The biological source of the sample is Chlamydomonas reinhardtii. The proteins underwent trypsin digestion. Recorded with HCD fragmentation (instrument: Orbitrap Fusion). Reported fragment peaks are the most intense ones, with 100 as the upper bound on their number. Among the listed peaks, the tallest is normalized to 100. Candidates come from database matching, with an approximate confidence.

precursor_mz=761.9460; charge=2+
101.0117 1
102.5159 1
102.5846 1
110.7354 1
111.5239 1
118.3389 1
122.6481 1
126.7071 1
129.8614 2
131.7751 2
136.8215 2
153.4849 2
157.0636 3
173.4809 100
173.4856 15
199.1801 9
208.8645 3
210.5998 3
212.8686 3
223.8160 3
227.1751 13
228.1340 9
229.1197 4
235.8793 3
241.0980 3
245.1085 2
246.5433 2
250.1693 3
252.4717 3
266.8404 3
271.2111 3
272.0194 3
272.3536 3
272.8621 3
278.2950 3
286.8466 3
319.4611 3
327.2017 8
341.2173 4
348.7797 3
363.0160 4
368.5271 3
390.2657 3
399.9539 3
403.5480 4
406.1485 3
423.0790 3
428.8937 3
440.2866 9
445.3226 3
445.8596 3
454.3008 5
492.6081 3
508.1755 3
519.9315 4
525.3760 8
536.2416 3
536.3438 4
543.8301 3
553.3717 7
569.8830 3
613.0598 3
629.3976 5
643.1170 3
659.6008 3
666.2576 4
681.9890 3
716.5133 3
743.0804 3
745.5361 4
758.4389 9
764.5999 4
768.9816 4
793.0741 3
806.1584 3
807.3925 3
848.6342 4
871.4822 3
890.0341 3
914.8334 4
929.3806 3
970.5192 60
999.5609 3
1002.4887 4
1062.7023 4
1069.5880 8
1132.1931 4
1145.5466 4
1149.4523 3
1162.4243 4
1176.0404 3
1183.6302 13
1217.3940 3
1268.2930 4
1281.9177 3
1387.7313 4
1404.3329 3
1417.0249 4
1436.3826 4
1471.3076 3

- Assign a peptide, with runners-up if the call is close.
  LLINVPDELLVER
Reliability: near certain

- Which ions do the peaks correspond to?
  199.1801  a2
227.1751  b2
327.2017  internal INV
341.2173  internal LIN
440.2866  internal LINV
454.3008  b4
525.3760  a5
536.3438  b5-NH3
553.3717  b5
629.3976  y5
758.4389  y6
970.5192  y8
1069.5880  y9
1183.6302  y10

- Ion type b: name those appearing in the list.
  b2, b4 and b5.

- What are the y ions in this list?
  y5, y6, y8, y9 and y10.

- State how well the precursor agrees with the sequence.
  Error +0.5 ppm vs. calculated m/z 761.9456.